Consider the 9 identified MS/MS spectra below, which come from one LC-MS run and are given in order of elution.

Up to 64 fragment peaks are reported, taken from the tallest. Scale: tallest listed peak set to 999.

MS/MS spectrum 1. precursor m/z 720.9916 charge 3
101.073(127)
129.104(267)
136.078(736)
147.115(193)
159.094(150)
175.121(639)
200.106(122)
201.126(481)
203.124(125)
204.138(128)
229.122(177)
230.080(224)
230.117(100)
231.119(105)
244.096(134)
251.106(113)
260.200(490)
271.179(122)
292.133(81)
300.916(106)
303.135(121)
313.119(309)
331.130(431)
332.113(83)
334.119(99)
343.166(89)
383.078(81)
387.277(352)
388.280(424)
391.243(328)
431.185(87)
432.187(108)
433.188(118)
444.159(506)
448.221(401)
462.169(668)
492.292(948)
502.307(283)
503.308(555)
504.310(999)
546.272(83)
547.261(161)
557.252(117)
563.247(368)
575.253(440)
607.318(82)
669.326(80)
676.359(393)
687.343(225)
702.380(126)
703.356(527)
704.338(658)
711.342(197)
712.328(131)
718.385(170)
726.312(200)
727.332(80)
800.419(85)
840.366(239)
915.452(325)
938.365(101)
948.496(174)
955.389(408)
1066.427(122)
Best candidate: DINKDTIDYQDNYDGSER
Confidence in the match: confident, 99%
PTMs: none | Bonds covered: 11 of 17 | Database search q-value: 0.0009 | Precursor neutral mass: 2159.953 Da
Assignments:
101.073(127) "immonium Q"
129.104(267) "n/a"
136.078(736) "immonium Y"
147.115(193) "n/a"
159.094(150) "n/a"
175.121(639) "y1"
200.106(122) "n/a"
201.126(481) "a2"
203.124(125) "n/a"
204.138(128) "n/a"
229.122(177) "b2"
230.080(224) "n/a"
230.117(100) "n/a"
231.119(105) "n/a"
244.096(134) "n/a"
251.106(113) "n/a"
260.200(490) "n/a"
271.179(122) "n/a"
292.133(81) "n/a"
300.916(106) "n/a"
303.135(121) "n/a"
313.119(309) "n/a"
331.130(431) "n/a"
332.113(83) "n/a"
334.119(99) "n/a"
343.166(89) "b3"
383.078(81) "n/a"
387.277(352) "n/a"
388.280(424) "n/a"
391.243(328) "n/a"
431.185(87) "n/a"
432.187(108) "n/a"
433.188(118) "n/a"
444.159(506) "n/a"
448.221(401) "y4"
462.169(668) "n/a"
492.292(948) "n/a"
502.307(283) "n/a"
503.308(555) "n/a"
504.310(999) "n/a"
546.272(83) "n/a"
547.261(161) "n/a"
557.252(117) "n/a"
563.247(368) "y5"
575.253(440) "n/a"
607.318(82) "n/a"
669.326(80) "b6-H2O"
676.359(393) "n/a"
687.343(225) "b6"
702.380(126) "n/a"
703.356(527) "n/a"
704.338(658) "n/a"
711.342(197) "n/a"
712.328(131) "n/a"
718.385(170) "n/a"
726.312(200) "y6"
727.332(80) "n/a"
800.419(85) "b7"
840.366(239) "y7"
915.452(325) "b8"
938.365(101) "y8-NH3"
948.496(174) "n/a"
955.389(408) "y8"
1066.427(122) "y9-NH3"

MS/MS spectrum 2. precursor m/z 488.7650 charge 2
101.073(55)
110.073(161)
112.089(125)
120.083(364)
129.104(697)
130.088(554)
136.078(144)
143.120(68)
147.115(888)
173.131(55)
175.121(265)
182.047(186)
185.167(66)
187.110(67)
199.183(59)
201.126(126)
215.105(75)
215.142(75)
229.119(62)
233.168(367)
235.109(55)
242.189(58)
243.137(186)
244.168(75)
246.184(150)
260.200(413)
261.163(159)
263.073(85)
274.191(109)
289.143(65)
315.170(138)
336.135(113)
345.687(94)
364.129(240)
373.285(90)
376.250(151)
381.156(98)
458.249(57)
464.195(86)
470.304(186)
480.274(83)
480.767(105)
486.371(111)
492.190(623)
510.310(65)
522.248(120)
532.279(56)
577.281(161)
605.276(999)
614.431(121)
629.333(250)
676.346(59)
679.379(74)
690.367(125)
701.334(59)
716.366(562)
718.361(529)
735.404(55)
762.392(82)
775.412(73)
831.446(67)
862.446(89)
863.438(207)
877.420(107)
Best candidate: IFSPEEVR
Confidence in the match: confident, 99%
PTMs: none | Bonds covered: 6 of 7 | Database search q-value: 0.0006 | Precursor neutral mass: 975.515 Da
Assignments:
101.073(55) "n/a"
110.073(161) "n/a"
112.089(125) "immonium R-NH3"
120.083(364) "immonium F"
129.104(697) "n/a"
130.088(554) "n/a"
136.078(144) "n/a"
143.120(68) "n/a"
147.115(888) "n/a"
173.131(55) "n/a"
175.121(265) "y1"
182.047(186) "n/a"
185.167(66) "n/a"
187.110(67) "n/a"
199.183(59) "n/a"
201.126(126) "n/a"
215.105(75) "n/a"
215.142(75) "n/a"
229.119(62) "n/a"
233.168(367) "a2"
235.109(55) "n/a"
242.189(58) "n/a"
243.137(186) "n/a"
244.168(75) "n/a"
246.184(150) "n/a"
260.200(413) "n/a"
261.163(159) "b2"
263.073(85) "n/a"
274.191(109) "y2"
289.143(65) "n/a"
315.170(138) "y5^2+"
336.135(113) "n/a"
345.687(94) "n/a"
364.129(240) "n/a"
373.285(90) "n/a"
376.250(151) "n/a"
381.156(98) "n/a"
458.249(57) "n/a"
464.195(86) "n/a"
470.304(186) "n/a"
480.274(83) "n/a"
480.767(105) "n/a"
486.371(111) "n/a"
492.190(623) "n/a"
510.310(65) "n/a"
522.248(120) "n/a"
532.279(56) "y4"
577.281(161) "n/a"
605.276(999) "n/a"
614.431(121) "n/a"
629.333(250) "y5"
676.346(59) "n/a"
679.379(74) "n/a"
690.367(125) "n/a"
701.334(59) "n/a"
716.366(562) "y6"
718.361(529) "n/a"
735.404(55) "n/a"
762.392(82) "n/a"
775.412(73) "n/a"
831.446(67) "n/a"
862.446(89) "n/a"
863.438(207) "y7"
877.420(107) "n/a"

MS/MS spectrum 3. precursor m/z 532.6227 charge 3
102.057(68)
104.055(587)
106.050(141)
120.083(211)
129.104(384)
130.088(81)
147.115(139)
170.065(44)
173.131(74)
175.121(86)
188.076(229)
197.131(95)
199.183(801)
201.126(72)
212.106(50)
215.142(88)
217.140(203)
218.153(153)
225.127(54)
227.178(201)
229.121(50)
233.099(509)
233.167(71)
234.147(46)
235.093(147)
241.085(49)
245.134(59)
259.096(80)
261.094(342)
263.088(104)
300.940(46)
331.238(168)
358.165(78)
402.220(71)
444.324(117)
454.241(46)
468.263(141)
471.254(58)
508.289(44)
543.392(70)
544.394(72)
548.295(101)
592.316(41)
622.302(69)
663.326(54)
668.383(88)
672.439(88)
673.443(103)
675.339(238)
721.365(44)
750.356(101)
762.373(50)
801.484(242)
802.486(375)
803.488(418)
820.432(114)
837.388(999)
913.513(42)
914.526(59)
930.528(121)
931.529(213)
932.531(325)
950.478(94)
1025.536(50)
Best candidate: ELGATVEEVSLPHSK
Confidence in the match: fairly confident, 90%
PTMs: none | Bonds covered: 5 of 14 | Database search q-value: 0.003 | Precursor neutral mass: 1594.846 Da
Assignments:
102.057(68) "a1"
104.055(587) "n/a"
106.050(141) "n/a"
120.083(211) "n/a"
129.104(384) "y1-H2O"
130.088(81) "y1-NH3"
147.115(139) "y1"
170.065(44) "n/a"
173.131(74) "n/a"
175.121(86) "n/a"
188.076(229) "n/a"
197.131(95) "n/a"
199.183(801) "n/a"
201.126(72) "n/a"
212.106(50) "n/a"
215.142(88) "a2"
217.140(203) "n/a"
218.153(153) "n/a"
225.127(54) "b2-H2O"
227.178(201) "n/a"
229.121(50) "n/a"
233.099(509) "n/a"
233.167(71) "n/a"
234.147(46) "y2"
235.093(147) "n/a"
241.085(49) "n/a"
245.134(59) "n/a"
259.096(80) "n/a"
261.094(342) "n/a"
263.088(104) "n/a"
300.940(46) "n/a"
331.238(168) "n/a"
358.165(78) "n/a"
402.220(71) "n/a"
444.324(117) "n/a"
454.241(46) "b5-H2O"
468.263(141) "y4"
471.254(58) "n/a"
508.289(44) "n/a"
543.392(70) "n/a"
544.394(72) "n/a"
548.295(101) "n/a"
592.316(41) "n/a"
622.302(69) "n/a"
663.326(54) "n/a"
668.383(88) "y6"
672.439(88) "n/a"
673.443(103) "n/a"
675.339(238) "n/a"
721.365(44) "n/a"
750.356(101) "n/a"
762.373(50) "n/a"
801.484(242) "n/a"
802.486(375) "n/a"
803.488(418) "n/a"
820.432(114) "n/a"
837.388(999) "n/a"
913.513(42) "n/a"
914.526(59) "n/a"
930.528(121) "n/a"
931.529(213) "n/a"
932.531(325) "n/a"
950.478(94) "n/a"
1025.536(50) "y9"
Looks chimeric with: MEEEVLLAK, charge 2, m/z 531.29; its peaks: y2 218.153, b2 261.094, y3 331.238, y4 444.324, y5 543.392, y6 672.439, y7 801.484, y8 930.528

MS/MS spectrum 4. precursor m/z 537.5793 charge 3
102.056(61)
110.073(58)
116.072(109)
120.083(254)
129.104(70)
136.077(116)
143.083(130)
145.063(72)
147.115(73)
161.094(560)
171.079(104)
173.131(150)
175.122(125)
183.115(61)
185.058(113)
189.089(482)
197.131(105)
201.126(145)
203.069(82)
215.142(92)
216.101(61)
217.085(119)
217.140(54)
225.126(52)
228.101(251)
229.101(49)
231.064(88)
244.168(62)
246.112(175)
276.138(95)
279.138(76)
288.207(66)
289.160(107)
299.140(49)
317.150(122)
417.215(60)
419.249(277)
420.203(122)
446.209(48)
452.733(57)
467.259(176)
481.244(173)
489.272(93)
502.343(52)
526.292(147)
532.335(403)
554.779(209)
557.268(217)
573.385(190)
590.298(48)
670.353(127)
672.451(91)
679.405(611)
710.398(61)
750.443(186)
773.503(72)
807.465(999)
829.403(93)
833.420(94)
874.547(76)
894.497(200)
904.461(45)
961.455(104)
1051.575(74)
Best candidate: DDNSAFGAYLHMGGR
Confidence in the match: confident, 99%
PTMs: none | Bonds covered: 10 of 14 | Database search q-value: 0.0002 | Precursor neutral mass: 1609.716 Da
Assignments:
102.056(61) "n/a"
110.073(58) "immonium H"
116.072(109) "n/a"
120.083(254) "immonium F"
129.104(70) "n/a"
136.077(116) "immonium Y"
143.083(130) "n/a"
145.063(72) "n/a"
147.115(73) "n/a"
161.094(560) "n/a"
171.079(104) "n/a"
173.131(150) "n/a"
175.122(125) "y1"
183.115(61) "n/a"
185.058(113) "n/a"
189.089(482) "n/a"
197.131(105) "n/a"
201.126(145) "n/a"
203.069(82) "a2"
215.142(92) "n/a"
216.101(61) "n/a"
217.085(119) "n/a"
217.140(54) "n/a"
225.126(52) "n/a"
228.101(251) "n/a"
229.101(49) "n/a"
231.064(88) "b2"
244.168(62) "n/a"
246.112(175) "n/a"
276.138(95) "int. AFG"
279.138(76) "y5^2+"
288.207(66) "n/a"
289.160(107) "n/a"
299.140(49) "n/a"
317.150(122) "n/a"
417.215(60) "y7^2+"
419.249(277) "n/a"
420.203(122) "y4"
446.209(48) "n/a"
452.733(57) "y8^2+"
467.259(176) "n/a"
481.244(173) "y9^2+"
489.272(93) "n/a"
502.343(52) "n/a"
526.292(147) "n/a"
532.335(403) "n/a"
554.779(209) "y10^2+"
557.268(217) "y5"
573.385(190) "n/a"
590.298(48) "y11^2+"
670.353(127) "y6"
672.451(91) "n/a"
679.405(611) "n/a"
710.398(61) "n/a"
750.443(186) "n/a"
773.503(72) "n/a"
807.465(999) "n/a"
829.403(93) "n/a"
833.420(94) "y7"
874.547(76) "n/a"
894.497(200) "n/a"
904.461(45) "y8"
961.455(104) "n/a"
1051.575(74) "n/a"

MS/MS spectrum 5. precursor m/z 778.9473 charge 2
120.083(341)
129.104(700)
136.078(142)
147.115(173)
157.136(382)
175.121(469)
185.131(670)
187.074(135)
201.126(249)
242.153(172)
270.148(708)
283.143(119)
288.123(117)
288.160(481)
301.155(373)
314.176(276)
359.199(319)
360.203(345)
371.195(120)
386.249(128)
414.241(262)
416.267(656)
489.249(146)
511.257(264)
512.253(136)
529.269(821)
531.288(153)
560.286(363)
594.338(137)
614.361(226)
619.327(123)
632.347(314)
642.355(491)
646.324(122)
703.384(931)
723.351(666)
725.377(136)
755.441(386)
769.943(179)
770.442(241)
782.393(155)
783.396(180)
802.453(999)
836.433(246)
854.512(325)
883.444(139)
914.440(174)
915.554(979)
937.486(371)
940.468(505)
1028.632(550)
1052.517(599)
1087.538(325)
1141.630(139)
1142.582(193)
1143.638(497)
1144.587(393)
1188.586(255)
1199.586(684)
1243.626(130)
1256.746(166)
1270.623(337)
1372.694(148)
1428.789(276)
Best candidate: KGDLDILVATDVAAR
Confidence in the match: confident, 99%
PTMs: none | Bonds covered: 10 of 14 | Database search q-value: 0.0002 | Precursor neutral mass: 1555.880 Da
Assignments:
120.083(341) "n/a"
129.104(700) "n/a"
136.078(142) "n/a"
147.115(173) "n/a"
157.136(382) "n/a"
175.121(469) "y1"
185.131(670) "n/a"
187.074(135) "n/a"
201.126(249) "n/a"
242.153(172) "int. VAA"
270.148(708) "n/a"
283.143(119) "b3-H2O"
288.123(117) "int. ATD"
288.160(481) "n/a"
301.155(373) "b3"
314.176(276) "n/a"
359.199(319) "n/a"
360.203(345) "n/a"
371.195(120) "n/a"
386.249(128) "n/a"
414.241(262) "b4"
416.267(656) "y4"
489.249(146) "n/a"
511.257(264) "b5-H2O"
512.253(136) "n/a"
529.269(821) "b5"
531.288(153) "n/a"
560.286(363) "n/a"
594.338(137) "n/a"
614.361(226) "a6"
619.327(123) "n/a"
632.347(314) "y6"
642.355(491) "b6"
646.324(122) "n/a"
703.384(931) "y7"
723.351(666) "n/a"
725.377(136) "n/a"
755.441(386) "b7"
769.943(179) "precursor-H2O^2+"
770.442(241) "precursor-H2O^2+ isotope"
782.393(155) "n/a"
783.396(180) "n/a"
802.453(999) "y8"
836.433(246) "n/a"
854.512(325) "b8"
883.444(139) "n/a"
914.440(174) "n/a"
915.554(979) "n/a"
937.486(371) "n/a"
940.468(505) "n/a"
1028.632(550) "y10"
1052.517(599) "n/a"
1087.538(325) "n/a"
1141.630(139) "b11"
1142.582(193) "n/a"
1143.638(497) "n/a"
1144.587(393) "n/a"
1188.586(255) "n/a"
1199.586(684) "n/a"
1243.626(130) "n/a"
1256.746(166) "y12"
1270.623(337) "n/a"
1372.694(148) "n/a"
1428.789(276) "y14"
Looks chimeric with: SSLAFDTLYAEGQR, charge 2, m/z 779.39; its peaks: b3 288.160, b4 359.199, y3 360.203, y4 489.249, y5 560.286, y6 723.351, y7 836.433, y8 937.486, y9 1052.517, y10 1199.586, y11 1270.623

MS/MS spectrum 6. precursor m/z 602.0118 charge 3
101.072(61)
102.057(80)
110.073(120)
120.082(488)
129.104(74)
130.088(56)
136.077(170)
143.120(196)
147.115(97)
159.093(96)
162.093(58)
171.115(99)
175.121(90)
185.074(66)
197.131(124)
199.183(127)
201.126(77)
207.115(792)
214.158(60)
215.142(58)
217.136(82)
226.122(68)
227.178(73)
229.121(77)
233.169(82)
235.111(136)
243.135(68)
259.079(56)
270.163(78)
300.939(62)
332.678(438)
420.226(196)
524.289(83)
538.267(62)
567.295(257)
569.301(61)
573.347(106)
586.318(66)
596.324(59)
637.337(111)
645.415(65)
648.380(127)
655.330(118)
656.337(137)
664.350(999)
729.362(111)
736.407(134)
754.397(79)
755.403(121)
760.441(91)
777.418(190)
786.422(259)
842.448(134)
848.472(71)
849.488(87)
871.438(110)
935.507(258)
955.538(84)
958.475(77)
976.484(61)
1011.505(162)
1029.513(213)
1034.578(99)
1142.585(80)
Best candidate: RLEDNTLILYGLQQK
Confidence in the match: fairly confident, 90%
PTMs: none | Bonds covered: 6 of 14 | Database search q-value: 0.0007 | Precursor neutral mass: 1803.014 Da
Assignments:
101.072(61) "immonium Q"
102.057(80) "immonium E"
110.073(120) "n/a"
120.082(488) "n/a"
129.104(74) "y1-H2O"
130.088(56) "y1-NH3"
136.077(170) "immonium Y"
143.120(196) "n/a"
147.115(97) "y1"
159.093(96) "n/a"
162.093(58) "n/a"
171.115(99) "n/a"
175.121(90) "n/a"
185.074(66) "n/a"
197.131(124) "n/a"
199.183(127) "n/a"
201.126(77) "n/a"
207.115(792) "n/a"
214.158(60) "n/a"
215.142(58) "n/a"
217.136(82) "n/a"
226.122(68) "n/a"
227.178(73) "n/a"
229.121(77) "n/a"
233.169(82) "n/a"
235.111(136) "n/a"
243.135(68) "n/a"
259.079(56) "n/a"
270.163(78) "n/a"
300.939(62) "n/a"
332.678(438) "n/a"
420.226(196) "n/a"
524.289(83) "n/a"
538.267(62) "n/a"
567.295(257) "n/a"
569.301(61) "n/a"
573.347(106) "y5"
586.318(66) "n/a"
596.324(59) "n/a"
637.337(111) "n/a"
645.415(65) "n/a"
648.380(127) "n/a"
655.330(118) "n/a"
656.337(137) "n/a"
664.350(999) "n/a"
729.362(111) "b6"
736.407(134) "y6"
754.397(79) "n/a"
755.403(121) "n/a"
760.441(91) "n/a"
777.418(190) "n/a"
786.422(259) "n/a"
842.448(134) "b7"
848.472(71) "n/a"
849.488(87) "y7"
871.438(110) "n/a"
935.507(258) "n/a"
955.538(84) "b8"
958.475(77) "n/a"
976.484(61) "n/a"
1011.505(162) "n/a"
1029.513(213) "n/a"
1034.578(99) "n/a"
1142.585(80) "n/a"

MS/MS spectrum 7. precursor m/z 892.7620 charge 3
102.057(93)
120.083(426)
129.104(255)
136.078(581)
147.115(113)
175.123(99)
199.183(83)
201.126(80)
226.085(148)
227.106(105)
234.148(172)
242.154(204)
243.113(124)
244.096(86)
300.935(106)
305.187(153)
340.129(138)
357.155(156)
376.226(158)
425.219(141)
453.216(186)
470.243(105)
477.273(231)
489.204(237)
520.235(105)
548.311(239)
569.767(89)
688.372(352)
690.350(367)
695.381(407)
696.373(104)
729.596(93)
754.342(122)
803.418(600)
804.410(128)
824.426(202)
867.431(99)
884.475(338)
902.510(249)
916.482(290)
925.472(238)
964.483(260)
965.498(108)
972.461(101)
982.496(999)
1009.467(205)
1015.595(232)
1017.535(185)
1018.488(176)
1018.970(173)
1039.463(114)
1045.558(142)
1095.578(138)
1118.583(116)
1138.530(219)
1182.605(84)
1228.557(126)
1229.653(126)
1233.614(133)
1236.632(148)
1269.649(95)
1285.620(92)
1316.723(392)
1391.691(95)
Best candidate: KEYFQDNNVFSADTTLDGEDVLR
Confidence in the match: fairly confident, 90%
PTMs: none | Bonds covered: 9 of 22 | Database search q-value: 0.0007 | Precursor neutral mass: 2675.264 Da
Assignments:
102.057(93) "immonium E"
120.083(426) "immonium F"
129.104(255) "n/a"
136.078(581) "immonium Y"
147.115(113) "n/a"
175.123(99) "y1"
199.183(83) "n/a"
201.126(80) "n/a"
226.085(148) "n/a"
227.106(105) "n/a"
234.148(172) "n/a"
242.154(204) "n/a"
243.113(124) "n/a"
244.096(86) "n/a"
300.935(106) "n/a"
305.187(153) "n/a"
340.129(138) "n/a"
357.155(156) "n/a"
376.226(158) "n/a"
425.219(141) "n/a"
453.216(186) "n/a"
470.243(105) "n/a"
477.273(231) "n/a"
489.204(237) "n/a"
520.235(105) "b8^2+"
548.311(239) "n/a"
569.767(89) "b9^2+"
688.372(352) "y6"
690.350(367) "n/a"
695.381(407) "n/a"
696.373(104) "n/a"
729.596(93) "n/a"
754.342(122) "n/a"
803.418(600) "n/a"
804.410(128) "n/a"
824.426(202) "n/a"
867.431(99) "y16-H2O^2+"
884.475(338) "n/a"
902.510(249) "n/a"
916.482(290) "y8"
925.472(238) "n/a"
964.483(260) "n/a"
965.498(108) "n/a"
972.461(101) "n/a"
982.496(999) "n/a"
1009.467(205) "n/a"
1015.595(232) "n/a"
1017.535(185) "y9"
1018.488(176) "n/a"
1018.970(173) "n/a"
1039.463(114) "b8"
1045.558(142) "n/a"
1095.578(138) "n/a"
1118.583(116) "y10"
1138.530(219) "b9"
1182.605(84) "n/a"
1228.557(126) "n/a"
1229.653(126) "n/a"
1233.614(133) "y11"
1236.632(148) "n/a"
1269.649(95) "n/a"
1285.620(92) "n/a"
1316.723(392) "n/a"
1391.691(95) "y13"

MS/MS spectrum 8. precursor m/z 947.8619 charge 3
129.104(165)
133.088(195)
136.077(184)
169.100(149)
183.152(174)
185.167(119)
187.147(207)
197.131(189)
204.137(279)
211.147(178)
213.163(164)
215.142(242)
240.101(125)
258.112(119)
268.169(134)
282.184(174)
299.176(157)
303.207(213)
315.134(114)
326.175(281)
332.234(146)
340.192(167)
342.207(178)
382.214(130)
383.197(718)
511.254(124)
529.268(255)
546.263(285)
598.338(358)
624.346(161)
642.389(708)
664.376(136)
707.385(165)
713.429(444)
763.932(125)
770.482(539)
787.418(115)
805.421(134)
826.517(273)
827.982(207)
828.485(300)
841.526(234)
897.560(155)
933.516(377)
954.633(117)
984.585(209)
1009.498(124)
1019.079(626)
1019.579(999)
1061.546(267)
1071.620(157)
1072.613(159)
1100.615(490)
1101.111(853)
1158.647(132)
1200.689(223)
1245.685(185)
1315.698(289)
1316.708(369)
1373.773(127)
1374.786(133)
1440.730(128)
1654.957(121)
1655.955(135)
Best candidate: KLTEQGIYPAVDPLASSSSALAPEIVGK
Confidence in the match: fairly confident, 90%
PTMs: none | Bonds covered: 14 of 27 | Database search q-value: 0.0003 | Precursor neutral mass: 2840.564 Da
Assignments:
129.104(165) "y1-H2O"
133.088(195) "n/a"
136.077(184) "immonium Y"
169.100(149) "n/a"
183.152(174) "n/a"
185.167(119) "n/a"
187.147(207) "n/a"
197.131(189) "n/a"
204.137(279) "y2"
211.147(178) "n/a"
213.163(164) "n/a"
215.142(242) "n/a"
240.101(125) "n/a"
258.112(119) "n/a"
268.169(134) "int. PAV"
282.184(174) "int. PLA"
299.176(157) "int. QGI"
303.207(213) "y3"
315.134(114) "int. EQG"
326.175(281) "int. DPL"
332.234(146) "n/a"
340.192(167) "int. PEI"
342.207(178) "int. EIV"
382.214(130) "n/a"
383.197(718) "int. PAVD"
511.254(124) "n/a"
529.268(255) "n/a"
546.263(285) "n/a"
598.338(358) "n/a"
624.346(161) "n/a"
642.389(708) "y6"
664.376(136) "n/a"
707.385(165) "n/a"
713.429(444) "y7"
763.932(125) "y16^2+"
770.482(539) "n/a"
787.418(115) "n/a"
805.421(134) "n/a"
826.517(273) "y8"
827.982(207) "n/a"
828.485(300) "n/a"
841.526(234) "n/a"
897.560(155) "y9"
933.516(377) "b8"
954.633(117) "n/a"
984.585(209) "y10"
1009.498(124) "n/a"
1019.079(626) "n/a"
1019.579(999) "n/a"
1061.546(267) "n/a"
1071.620(157) "y11"
1072.613(159) "n/a"
1100.615(490) "n/a"
1101.111(853) "n/a"
1158.647(132) "y12"
1200.689(223) "b11"
1245.685(185) "y13"
1315.698(289) "b12"
1316.708(369) "y14"
1373.773(127) "n/a"
1374.786(133) "n/a"
1440.730(128) "n/a"
1654.957(121) "n/a"
1655.955(135) "n/a"

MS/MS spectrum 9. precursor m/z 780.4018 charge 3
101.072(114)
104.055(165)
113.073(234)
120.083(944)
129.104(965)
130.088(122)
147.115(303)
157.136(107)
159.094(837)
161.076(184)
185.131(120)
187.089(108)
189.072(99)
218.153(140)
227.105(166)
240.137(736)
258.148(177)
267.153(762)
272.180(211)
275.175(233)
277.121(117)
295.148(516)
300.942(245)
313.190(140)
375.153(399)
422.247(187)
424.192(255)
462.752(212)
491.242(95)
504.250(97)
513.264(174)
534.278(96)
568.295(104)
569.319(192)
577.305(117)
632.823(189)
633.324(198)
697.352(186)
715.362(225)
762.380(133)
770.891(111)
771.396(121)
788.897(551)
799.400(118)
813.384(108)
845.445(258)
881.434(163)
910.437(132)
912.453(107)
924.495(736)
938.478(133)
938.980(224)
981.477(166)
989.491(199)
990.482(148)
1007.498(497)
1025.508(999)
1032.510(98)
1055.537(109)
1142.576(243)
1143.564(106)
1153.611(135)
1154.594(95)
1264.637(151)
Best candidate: ALQAEGQDVSVVSMPSFDLFAK
Confidence in the match: fairly confident, 90%
PTMs: none | Bonds covered: 9 of 21 | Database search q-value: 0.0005 | Precursor neutral mass: 2338.184 Da
Assignments:
101.072(114) "immonium Q"
104.055(165) "immonium M"
113.073(234) "n/a"
120.083(944) "immonium F"
129.104(965) "y1-H2O"
130.088(122) "y1-NH3"
147.115(303) "y1"
157.136(107) "a2"
159.094(837) "n/a"
161.076(184) "n/a"
185.131(120) "b2"
187.089(108) "n/a"
189.072(99) "n/a"
218.153(140) "y2"
227.105(166) "n/a"
240.137(736) "n/a"
258.148(177) "n/a"
267.153(762) "n/a"
272.180(211) "n/a"
275.175(233) "n/a"
277.121(117) "n/a"
295.148(516) "n/a"
300.942(245) "n/a"
313.190(140) "b3"
375.153(399) "n/a"
422.247(187) "n/a"
424.192(255) "n/a"
462.752(212) "y8^2+"
491.242(95) "n/a"
504.250(97) "n/a"
513.264(174) "n/a"
534.278(96) "n/a"
568.295(104) "n/a"
569.319(192) "n/a"
577.305(117) "n/a"
632.823(189) "n/a"
633.324(198) "n/a"
697.352(186) "n/a"
715.362(225) "n/a"
762.380(133) "n/a"
770.891(111) "n/a"
771.396(121) "n/a"
788.897(551) "n/a"
799.400(118) "n/a"
813.384(108) "b8"
845.445(258) "n/a"
881.434(163) "n/a"
910.437(132) "n/a"
912.453(107) "b9"
924.495(736) "y8"
938.478(133) "n/a"
938.980(224) "n/a"
981.477(166) "b10-H2O"
989.491(199) "n/a"
990.482(148) "n/a"
1007.498(497) "n/a"
1025.508(999) "n/a"
1032.510(98) "n/a"
1055.537(109) "y9"
1142.576(243) "y10"
1143.564(106) "n/a"
1153.611(135) "n/a"
1154.594(95) "n/a"
1264.637(151) "n/a"

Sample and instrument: Proteins were cut into peptides with trypsin. Spectra were acquired by HCD fragmentation; the instrument was Q Exactive HF-X.